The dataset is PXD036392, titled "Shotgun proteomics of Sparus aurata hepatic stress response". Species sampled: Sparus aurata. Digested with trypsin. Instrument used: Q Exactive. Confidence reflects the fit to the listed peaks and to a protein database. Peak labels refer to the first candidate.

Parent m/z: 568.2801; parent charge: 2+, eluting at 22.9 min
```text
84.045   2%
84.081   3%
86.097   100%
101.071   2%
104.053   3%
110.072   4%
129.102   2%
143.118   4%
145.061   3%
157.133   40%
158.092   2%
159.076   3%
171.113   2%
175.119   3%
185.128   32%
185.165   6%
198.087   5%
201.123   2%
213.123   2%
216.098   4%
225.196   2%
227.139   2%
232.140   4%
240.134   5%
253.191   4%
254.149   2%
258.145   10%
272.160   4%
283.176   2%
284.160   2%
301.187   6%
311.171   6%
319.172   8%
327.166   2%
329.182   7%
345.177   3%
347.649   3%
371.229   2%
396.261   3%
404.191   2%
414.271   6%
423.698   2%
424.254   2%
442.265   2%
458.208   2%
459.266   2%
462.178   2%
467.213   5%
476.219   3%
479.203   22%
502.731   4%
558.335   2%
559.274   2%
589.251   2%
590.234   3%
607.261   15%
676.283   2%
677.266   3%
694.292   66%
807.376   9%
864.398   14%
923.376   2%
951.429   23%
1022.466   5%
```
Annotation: immonium Q-NH3 (84.045) | immonium L/I (86.097) | immonium Q (101.071) | internal-GL-CO (143.118) | internal-SG (145.061) | a2 (157.133) | y1-NH3 (158.092) | internal-AS (159.076) | internal-GL (171.113) | y1 (175.119) | b2 (185.128) | internal-SQ-H2O (198.087) | internal-LS (201.123) | internal-SQ (216.098) | y2 (232.140) | internal-SGL-H2O (240.134) | b3-H2O (254.149) | internal-SGL (258.145) | b3 (272.160) | a4 (301.187) | b4-H2O (311.171) | y3 (319.172) | b4 (329.182) | internal-SGLS (345.177) | y6++ (347.649) | y7++ (404.191) | a5 (414.271) | y8-H2O++ (423.698) | b5-H2O (424.254) | b5 (442.265) | y4-NH3 (462.178) | y9-H2O++ (467.213) | y9++ (476.219) | y4 (479.203) | y10-H2O++ (502.731) | parent-H2O++ (559.274) | y5-H2O (589.251) | y5-NH3 (590.234) | y5 (607.261) | y6-H2O (676.283) | y6-NH3 (677.266) | y6 (694.292) | y7 (807.376) | y8 (864.398) | y9 (951.429) | y10 (1022.466)
Rank 1: LASGLSQC(cam)SGR
Probability correct: 0.99
Other possibilities: none found
Theoretical neutral mass: 1134.5452 Da
Precursor error: +0.4 ppm
Share of listed intensity explained: 91%
Backbone bonds with an ion: 10 of 10
Protein: Soluble scavenger receptor cysteine-rich domain-containing protein SSC5D (LOC115573554, A0A671VSY4)
Position in protein: 848-858
Residues the ladder does not order: none